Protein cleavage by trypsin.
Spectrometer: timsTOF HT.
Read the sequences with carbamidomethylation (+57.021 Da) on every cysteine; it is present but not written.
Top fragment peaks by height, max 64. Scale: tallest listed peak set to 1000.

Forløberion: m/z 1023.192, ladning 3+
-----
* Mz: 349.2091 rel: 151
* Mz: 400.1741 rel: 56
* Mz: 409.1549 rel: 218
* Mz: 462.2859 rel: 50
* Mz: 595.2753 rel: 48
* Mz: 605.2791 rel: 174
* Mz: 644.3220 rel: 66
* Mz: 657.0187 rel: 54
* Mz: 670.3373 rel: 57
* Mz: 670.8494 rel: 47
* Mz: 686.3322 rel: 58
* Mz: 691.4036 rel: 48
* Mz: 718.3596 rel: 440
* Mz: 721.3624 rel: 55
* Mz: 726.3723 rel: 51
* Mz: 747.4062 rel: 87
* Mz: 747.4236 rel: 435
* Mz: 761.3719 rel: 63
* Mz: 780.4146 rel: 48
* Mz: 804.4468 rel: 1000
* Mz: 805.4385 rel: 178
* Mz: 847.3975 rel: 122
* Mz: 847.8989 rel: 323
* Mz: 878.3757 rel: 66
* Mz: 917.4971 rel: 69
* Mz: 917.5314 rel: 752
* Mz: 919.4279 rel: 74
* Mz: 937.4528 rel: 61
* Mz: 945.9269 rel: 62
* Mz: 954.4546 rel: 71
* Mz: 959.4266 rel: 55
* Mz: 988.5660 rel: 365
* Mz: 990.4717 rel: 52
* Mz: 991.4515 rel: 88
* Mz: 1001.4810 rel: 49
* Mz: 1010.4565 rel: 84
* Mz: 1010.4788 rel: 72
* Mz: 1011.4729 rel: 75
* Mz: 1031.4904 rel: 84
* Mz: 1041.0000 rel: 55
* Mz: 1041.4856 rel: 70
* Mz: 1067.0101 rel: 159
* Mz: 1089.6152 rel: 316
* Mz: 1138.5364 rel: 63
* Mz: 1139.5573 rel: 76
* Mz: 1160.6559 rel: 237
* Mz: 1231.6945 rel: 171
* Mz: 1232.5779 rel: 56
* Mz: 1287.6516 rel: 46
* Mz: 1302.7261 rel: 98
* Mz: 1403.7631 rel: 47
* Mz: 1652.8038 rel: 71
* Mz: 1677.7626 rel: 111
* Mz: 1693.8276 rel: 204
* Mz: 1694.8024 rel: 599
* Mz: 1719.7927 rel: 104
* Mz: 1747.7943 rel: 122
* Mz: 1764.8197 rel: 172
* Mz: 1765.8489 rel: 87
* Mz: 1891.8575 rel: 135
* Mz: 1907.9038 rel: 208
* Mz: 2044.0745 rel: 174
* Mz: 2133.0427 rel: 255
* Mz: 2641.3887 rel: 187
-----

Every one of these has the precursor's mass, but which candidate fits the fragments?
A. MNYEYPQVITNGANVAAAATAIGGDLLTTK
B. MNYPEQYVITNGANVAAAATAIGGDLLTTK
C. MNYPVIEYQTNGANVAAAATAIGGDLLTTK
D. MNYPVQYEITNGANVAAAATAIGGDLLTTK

C: MNYPVIEYQTNGANVAAAATAIGGDLLTTK. Series b and y, matched ions: 15 for A, 15 for B, 19 for C and 16 for D.

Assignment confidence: 99%
Fragment ions: 349.2091 is y3, 409.1549 is b3, 462.2859 is y4, 605.2791 is b5, 718.3596 is b6, 747.4236 is y7, 804.4468 is y8, 847.3975 is b7, 917.5314 is y9, 988.5660 is y10, 1010.4565 is b8, 1089.6152 is y11, 1138.5364 is b9, 1160.6559 is y12, 1231.6945 is y13, 1302.7261 is y14, 1677.7626 is b15-NH3, 1694.8024 is b15, 1747.7943 is b16-H2O, 1765.8489 is b16, 1907.9038 is b18, 2133.0427 is b21-H2O, 2641.3887 is y27-H2O